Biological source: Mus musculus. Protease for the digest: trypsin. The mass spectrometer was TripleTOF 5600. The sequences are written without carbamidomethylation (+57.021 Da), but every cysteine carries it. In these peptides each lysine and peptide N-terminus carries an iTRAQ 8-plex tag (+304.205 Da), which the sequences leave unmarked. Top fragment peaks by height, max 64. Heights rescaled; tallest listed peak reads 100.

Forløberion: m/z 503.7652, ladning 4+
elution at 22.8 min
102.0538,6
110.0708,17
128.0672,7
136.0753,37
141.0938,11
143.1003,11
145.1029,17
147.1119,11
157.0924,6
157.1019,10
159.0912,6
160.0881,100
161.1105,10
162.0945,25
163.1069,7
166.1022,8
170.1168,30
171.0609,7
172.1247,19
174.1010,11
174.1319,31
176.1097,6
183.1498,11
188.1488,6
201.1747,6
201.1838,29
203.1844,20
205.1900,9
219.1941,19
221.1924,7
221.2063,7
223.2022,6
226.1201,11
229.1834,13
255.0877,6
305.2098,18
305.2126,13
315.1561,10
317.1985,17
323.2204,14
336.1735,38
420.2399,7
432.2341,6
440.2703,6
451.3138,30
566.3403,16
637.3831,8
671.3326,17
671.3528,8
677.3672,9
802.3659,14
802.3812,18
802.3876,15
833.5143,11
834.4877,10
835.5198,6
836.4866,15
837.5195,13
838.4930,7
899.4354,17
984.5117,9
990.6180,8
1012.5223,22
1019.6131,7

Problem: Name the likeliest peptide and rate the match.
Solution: HNDMPIYEAADK - 0.99

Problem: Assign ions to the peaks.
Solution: 102.0538 [imm E]; 110.0708 [imm H]; 136.0753 [imm Y]; 305.2126 [whole tag]; 336.1735 [b3^2]; 451.3138 [y1]; 566.3403 [y2]; 637.3831 [y3]; 671.3326 [b3]; 671.3528 [y9^2]; 802.3812 [b4]; 899.4354 [b5]; 1012.5223 [b6]